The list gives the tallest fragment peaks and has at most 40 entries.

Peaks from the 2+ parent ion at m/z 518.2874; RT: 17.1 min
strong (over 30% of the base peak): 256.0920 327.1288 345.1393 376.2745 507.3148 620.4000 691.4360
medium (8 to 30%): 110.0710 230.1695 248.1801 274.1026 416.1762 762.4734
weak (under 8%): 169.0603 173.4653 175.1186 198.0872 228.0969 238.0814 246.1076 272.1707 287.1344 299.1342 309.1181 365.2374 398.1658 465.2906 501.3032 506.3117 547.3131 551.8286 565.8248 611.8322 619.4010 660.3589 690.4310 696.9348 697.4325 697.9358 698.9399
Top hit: [Acetyl]-SGSAAIMK[TMT6plex] [almost certain]
Modified residues: acetylation on the N-terminus and a TMT 6/10/11-plex tag on K8
Mass error: -3.0 ppm
Intensity explained: 80%
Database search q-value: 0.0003
Source protein: H/ACA ribonucleoprotein complex subunit CBF5 (CBF5, G0SGK0)
Protein positions: 2-9
Precursor neutral mass: 1034.560 Da
Peak annotations:
376.2745 y1 +K[TMT6plex]
507.3148 y2 +M
620.4000 y3 +I
691.4360 y4 +A
762.4734 y5 +A
274.1026 b3 +[Acetyl]-SGS
345.1393 b4 +A
416.1762 b5 +A
169.0603 b2-H2O
256.0920 b3-H2O
327.1288 b4-H2O
398.1658 b5-H2O
246.1076 a3
287.1344 int GSAA
230.1695 whole tag

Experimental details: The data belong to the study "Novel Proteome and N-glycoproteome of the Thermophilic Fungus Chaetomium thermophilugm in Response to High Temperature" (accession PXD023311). The sample analysed here came from Thermochaetoides thermophila. Sample conditions: strain: CGMCC 3.17990; material: mycelium; medium: CCM medium; time: 3 days growth; temperature: 30, 50 and 55 °C mixed in one TMT set; fraction: 17. Proteins were subjected to digestion with trypsin. Instrument: Q Exactive Plus (fragmentation by HCD).